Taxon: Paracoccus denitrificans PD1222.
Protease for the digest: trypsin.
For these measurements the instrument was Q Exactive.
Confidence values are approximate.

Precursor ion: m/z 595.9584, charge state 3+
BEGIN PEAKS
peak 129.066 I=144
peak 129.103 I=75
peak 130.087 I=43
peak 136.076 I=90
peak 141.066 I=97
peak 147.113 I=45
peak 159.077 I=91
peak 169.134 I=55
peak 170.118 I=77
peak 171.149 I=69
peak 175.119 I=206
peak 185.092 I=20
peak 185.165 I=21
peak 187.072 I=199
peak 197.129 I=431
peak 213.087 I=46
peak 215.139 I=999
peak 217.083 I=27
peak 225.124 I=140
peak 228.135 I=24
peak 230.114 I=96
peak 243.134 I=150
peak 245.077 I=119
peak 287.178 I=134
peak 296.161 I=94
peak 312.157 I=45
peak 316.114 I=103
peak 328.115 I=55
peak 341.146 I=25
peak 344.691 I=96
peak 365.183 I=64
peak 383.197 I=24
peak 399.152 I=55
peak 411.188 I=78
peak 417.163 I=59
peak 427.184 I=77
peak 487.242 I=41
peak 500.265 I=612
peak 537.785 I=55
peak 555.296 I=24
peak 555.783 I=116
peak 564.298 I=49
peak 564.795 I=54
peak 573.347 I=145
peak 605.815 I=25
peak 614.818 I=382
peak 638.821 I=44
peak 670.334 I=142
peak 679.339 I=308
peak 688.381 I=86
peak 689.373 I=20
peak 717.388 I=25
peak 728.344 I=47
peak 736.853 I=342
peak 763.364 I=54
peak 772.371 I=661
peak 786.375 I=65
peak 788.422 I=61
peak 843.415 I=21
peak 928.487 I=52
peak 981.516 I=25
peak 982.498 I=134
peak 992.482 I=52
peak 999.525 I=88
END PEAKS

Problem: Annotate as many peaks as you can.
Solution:
175.119: y1
573.347: y4
287.178: y4^2+
688.381: y5
344.691: y5^2+
999.525: y8
500.265: y8^2+
564.298: y9^2+
614.818: y10^2+
679.339: y11^2+
736.853: y12^2+
772.371: y13^2+
243.134: b2
786.375: y6-NH3
981.516: y8-H2O
982.498: y8-NH3
555.783: y9-NH3^2+
605.815: y10-H2O^2+
670.334: y11-H2O^2+
728.344: y12-NH3^2+
763.364: y13-H2O^2+
225.124: b2-H2O
296.161: b3-H2O
411.188: b4-H2O
215.139: a2
159.077: internal AD-CO
169.134: internal PV-CO
187.072: internal AD
197.129: internal PV
217.083: internal DE-CO
230.114: internal TQ
245.077: internal DE
312.157: internal PVD
316.114: internal ADE
417.163: internal ADET
427.184: internal PVDD
564.795: y9^2+ isotope

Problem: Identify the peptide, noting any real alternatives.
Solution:
1. EIADETQPVDDLRER (99%)

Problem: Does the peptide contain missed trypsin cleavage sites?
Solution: The peptide has 1, after R13.

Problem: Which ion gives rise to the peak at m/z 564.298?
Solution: That peak, m/z 564.298, is y9^2+: the last 9 residues (QPVDDLRER), charge 2+.

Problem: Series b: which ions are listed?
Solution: b2.